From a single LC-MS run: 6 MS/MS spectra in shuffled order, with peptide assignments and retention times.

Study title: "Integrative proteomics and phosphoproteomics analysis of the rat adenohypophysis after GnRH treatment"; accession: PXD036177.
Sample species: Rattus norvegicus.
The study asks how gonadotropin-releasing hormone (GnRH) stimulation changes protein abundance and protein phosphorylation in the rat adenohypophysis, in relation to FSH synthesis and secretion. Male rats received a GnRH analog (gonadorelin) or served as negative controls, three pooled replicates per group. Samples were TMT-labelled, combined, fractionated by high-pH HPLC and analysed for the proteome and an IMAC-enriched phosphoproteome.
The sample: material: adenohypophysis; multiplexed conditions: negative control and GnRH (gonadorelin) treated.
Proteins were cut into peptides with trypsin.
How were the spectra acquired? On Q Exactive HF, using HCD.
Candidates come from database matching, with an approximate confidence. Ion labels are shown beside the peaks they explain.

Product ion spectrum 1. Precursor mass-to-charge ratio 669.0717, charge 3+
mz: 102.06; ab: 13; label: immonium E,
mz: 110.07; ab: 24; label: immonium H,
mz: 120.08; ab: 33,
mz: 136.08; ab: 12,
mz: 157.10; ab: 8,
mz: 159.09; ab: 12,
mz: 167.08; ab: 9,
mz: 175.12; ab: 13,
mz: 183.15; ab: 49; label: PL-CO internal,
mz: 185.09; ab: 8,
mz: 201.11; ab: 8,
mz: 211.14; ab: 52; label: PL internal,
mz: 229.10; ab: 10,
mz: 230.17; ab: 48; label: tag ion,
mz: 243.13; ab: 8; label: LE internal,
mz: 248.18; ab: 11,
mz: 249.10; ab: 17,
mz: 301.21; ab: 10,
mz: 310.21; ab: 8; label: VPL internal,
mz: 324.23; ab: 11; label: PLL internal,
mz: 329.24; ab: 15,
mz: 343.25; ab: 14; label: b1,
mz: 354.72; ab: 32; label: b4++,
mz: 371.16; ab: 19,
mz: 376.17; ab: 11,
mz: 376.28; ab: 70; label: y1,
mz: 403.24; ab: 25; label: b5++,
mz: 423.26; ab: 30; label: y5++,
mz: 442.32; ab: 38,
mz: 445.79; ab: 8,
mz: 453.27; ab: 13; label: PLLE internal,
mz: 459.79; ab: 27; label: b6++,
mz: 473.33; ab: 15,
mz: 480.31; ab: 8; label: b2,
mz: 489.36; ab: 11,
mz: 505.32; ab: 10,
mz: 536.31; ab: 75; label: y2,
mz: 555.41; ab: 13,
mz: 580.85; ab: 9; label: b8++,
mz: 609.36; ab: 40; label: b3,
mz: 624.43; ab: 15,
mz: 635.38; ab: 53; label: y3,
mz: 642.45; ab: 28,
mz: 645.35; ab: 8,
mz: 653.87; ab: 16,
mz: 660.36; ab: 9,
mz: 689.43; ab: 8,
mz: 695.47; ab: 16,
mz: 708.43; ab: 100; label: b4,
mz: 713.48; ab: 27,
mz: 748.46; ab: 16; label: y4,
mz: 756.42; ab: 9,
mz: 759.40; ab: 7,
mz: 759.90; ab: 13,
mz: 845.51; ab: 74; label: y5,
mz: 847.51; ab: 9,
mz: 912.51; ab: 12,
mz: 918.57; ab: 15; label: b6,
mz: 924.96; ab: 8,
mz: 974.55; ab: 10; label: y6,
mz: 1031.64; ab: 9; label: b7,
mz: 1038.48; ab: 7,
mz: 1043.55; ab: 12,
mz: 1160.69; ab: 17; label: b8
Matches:
* [+229.1629]-IHEVPLLEPLVC[+57.0215]K[+229.1629], 99%
RT: 47.9 min

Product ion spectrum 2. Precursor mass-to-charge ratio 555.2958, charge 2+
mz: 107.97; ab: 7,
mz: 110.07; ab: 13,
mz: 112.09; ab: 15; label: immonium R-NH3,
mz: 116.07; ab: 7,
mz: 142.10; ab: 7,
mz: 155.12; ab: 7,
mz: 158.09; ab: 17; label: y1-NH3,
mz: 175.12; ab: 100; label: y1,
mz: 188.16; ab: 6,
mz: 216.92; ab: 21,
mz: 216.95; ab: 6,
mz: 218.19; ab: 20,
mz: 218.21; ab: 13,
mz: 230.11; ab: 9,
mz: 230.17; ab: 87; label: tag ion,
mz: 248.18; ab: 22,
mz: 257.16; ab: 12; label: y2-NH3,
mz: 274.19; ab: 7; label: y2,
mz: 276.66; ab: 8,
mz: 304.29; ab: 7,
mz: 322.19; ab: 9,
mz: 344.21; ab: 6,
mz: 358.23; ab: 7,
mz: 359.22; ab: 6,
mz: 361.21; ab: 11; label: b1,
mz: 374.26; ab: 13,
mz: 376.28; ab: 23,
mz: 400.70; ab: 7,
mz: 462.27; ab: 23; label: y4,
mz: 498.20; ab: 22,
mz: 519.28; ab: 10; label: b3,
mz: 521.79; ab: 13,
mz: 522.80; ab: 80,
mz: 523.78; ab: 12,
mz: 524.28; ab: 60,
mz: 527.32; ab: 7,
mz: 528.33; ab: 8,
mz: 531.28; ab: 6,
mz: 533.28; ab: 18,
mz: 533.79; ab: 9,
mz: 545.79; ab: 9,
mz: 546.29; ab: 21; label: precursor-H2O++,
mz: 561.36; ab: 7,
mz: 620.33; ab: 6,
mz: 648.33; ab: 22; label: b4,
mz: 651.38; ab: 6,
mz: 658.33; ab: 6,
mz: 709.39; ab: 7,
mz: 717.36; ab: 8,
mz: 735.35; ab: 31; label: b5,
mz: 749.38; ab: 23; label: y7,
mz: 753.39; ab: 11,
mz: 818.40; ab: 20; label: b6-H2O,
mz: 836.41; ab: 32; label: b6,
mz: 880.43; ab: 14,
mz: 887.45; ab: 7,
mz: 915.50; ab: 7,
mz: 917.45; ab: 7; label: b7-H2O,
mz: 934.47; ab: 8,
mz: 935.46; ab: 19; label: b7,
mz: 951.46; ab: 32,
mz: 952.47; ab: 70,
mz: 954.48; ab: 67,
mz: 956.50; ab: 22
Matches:
* [+229.1629]-MASESTVR, 99%
RT: 14.3 min

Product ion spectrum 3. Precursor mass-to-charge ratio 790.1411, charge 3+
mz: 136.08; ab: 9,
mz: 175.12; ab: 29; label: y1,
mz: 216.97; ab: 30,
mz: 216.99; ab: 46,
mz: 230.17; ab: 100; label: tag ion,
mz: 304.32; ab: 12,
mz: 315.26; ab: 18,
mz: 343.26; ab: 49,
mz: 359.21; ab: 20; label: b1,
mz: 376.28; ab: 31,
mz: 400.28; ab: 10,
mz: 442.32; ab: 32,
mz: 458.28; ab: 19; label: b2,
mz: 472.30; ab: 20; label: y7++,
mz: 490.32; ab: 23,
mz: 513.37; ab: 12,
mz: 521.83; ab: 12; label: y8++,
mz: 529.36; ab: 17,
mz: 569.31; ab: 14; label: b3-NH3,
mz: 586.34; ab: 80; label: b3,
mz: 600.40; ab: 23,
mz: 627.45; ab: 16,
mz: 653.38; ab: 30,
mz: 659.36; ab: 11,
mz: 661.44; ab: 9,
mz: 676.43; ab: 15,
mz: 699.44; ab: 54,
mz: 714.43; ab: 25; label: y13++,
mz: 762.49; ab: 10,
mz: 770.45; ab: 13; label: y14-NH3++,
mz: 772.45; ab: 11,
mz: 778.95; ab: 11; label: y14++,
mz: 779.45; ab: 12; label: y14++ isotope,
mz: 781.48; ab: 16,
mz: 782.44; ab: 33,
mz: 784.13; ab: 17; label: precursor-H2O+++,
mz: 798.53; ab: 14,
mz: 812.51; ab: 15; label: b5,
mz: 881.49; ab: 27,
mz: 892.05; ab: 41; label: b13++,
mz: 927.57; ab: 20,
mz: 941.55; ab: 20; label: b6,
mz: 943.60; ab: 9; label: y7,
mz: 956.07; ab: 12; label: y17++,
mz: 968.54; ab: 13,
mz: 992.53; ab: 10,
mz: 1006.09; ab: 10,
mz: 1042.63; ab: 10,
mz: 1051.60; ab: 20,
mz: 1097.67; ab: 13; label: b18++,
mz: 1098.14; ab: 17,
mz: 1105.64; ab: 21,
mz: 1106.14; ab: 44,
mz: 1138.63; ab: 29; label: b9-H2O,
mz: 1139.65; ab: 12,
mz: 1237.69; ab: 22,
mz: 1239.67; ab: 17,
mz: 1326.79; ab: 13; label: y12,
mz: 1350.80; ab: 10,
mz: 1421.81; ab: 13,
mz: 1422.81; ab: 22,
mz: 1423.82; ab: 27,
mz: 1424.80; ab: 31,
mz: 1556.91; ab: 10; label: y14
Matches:
* [+229.1629]-EVQILETGGGLVK[+229.1629]PGGSLR, 99%
Further peaks fit a co-eluting peptide: [+229.1629]-LVSAVVEYGGK[+229.1629] (2+), giving y1 376.28, b2 442.32, y3 490.32, b3 529.36, b4 600.40, y4 653.38, b6 798.53, y6 881.49, b7 927.57, y8 1051.60
RT: 45.1 min

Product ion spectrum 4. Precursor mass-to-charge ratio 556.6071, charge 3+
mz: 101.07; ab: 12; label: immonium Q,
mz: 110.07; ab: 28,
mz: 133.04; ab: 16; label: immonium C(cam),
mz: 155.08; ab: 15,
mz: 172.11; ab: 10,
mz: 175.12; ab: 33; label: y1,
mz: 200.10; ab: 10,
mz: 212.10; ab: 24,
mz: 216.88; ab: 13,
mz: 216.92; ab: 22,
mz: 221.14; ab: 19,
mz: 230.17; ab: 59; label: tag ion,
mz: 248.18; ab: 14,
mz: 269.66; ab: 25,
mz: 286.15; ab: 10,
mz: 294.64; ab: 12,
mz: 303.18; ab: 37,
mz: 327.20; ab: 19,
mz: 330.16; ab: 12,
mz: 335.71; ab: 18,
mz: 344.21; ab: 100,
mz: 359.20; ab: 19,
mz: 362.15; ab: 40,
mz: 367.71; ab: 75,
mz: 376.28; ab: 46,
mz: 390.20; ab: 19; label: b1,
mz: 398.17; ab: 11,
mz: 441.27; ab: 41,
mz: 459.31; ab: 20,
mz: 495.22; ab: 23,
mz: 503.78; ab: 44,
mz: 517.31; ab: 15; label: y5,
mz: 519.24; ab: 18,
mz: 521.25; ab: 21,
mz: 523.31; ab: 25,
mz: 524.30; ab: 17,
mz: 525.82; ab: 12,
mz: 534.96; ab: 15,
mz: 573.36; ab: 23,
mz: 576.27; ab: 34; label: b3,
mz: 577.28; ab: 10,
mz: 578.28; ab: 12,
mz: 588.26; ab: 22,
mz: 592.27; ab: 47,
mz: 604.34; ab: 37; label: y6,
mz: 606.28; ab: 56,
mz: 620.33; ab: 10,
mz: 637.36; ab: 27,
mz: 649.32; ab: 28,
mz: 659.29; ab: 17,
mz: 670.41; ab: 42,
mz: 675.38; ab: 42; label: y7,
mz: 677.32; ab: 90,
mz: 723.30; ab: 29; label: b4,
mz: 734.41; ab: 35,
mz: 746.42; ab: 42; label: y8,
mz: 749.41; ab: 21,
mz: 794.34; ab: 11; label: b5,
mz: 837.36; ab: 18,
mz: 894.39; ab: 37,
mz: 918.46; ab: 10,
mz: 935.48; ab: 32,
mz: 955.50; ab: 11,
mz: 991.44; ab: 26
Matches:
* [+229.1629]-C[+57.0215]GEM[+15.9949]AQAASAAVTR, 99%
Further peaks fit a co-eluting peptide: [+229.1629]-NPPPNADPNM[+15.9949]K[+229.1629] (3+), giving y1 376.28, b2 441.27, y2 523.31, y3 637.36, y4 734.41, b5 749.41, b7 935.48
RT: 17.2 min

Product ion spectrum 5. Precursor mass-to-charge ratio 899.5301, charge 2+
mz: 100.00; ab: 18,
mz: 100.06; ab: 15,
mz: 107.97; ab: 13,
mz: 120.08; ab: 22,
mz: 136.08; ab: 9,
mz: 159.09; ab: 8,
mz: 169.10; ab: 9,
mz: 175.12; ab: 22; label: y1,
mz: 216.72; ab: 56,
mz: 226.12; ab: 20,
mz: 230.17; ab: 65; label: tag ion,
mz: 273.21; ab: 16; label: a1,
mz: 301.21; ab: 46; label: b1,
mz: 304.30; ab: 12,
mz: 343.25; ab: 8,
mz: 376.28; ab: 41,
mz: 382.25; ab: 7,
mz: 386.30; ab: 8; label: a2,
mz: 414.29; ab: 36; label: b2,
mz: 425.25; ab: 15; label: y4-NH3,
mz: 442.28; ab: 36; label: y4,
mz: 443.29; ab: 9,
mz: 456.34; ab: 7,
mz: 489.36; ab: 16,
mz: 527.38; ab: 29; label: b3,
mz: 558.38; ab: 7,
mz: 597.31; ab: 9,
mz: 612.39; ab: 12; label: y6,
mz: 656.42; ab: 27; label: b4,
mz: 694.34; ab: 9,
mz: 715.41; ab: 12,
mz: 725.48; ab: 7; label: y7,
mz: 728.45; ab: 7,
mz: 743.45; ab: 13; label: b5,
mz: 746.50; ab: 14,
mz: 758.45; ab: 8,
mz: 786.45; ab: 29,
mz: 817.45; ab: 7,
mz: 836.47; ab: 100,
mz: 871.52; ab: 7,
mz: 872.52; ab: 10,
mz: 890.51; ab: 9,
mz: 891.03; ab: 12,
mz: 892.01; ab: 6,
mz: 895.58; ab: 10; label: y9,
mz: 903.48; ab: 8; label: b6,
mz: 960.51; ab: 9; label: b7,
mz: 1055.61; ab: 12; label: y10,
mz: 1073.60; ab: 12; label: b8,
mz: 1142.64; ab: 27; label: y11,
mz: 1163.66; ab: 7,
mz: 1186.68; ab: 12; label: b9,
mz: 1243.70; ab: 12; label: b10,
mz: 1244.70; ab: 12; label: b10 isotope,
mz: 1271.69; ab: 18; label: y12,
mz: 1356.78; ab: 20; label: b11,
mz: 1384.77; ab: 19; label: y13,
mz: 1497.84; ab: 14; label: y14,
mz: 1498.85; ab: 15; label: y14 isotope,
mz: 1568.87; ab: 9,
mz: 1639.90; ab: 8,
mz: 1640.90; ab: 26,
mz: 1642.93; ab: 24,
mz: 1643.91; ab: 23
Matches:
* [+229.1629]-ALLESC[+57.0215]GLLGLPLGR, 99%
RT: 52.1 min

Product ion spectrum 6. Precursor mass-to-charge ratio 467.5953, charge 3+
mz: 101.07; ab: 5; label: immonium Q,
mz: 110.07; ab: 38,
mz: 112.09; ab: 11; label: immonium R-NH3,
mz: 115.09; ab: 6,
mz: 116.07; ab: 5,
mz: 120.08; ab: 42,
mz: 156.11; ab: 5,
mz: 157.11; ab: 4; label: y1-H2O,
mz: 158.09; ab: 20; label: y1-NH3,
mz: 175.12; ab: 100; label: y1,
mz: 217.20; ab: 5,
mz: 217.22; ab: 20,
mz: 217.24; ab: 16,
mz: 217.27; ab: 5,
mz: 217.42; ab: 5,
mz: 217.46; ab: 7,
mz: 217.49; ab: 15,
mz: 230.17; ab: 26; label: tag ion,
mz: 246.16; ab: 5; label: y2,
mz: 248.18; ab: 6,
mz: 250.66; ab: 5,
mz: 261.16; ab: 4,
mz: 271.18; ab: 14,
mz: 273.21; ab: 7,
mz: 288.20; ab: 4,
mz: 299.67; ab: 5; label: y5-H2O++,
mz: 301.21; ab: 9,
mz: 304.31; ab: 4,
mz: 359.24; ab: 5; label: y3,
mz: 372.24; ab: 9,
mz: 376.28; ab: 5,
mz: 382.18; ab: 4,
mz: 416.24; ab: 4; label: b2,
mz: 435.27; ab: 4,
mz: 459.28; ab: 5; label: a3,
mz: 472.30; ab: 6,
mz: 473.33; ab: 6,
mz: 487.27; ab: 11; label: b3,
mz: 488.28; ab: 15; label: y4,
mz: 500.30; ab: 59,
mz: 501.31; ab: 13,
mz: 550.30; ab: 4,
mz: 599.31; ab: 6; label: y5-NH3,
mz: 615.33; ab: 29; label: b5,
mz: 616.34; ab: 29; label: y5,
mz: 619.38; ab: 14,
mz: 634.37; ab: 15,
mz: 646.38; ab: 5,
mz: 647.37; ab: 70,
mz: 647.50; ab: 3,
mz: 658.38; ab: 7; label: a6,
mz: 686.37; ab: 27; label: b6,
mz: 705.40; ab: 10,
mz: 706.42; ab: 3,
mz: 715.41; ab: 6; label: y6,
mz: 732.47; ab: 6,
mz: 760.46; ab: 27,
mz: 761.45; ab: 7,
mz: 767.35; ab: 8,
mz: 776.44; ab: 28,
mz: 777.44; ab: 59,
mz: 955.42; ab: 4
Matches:
* [+229.1629]-GEAAGAVQELAR, 99%
RT: 28.1 min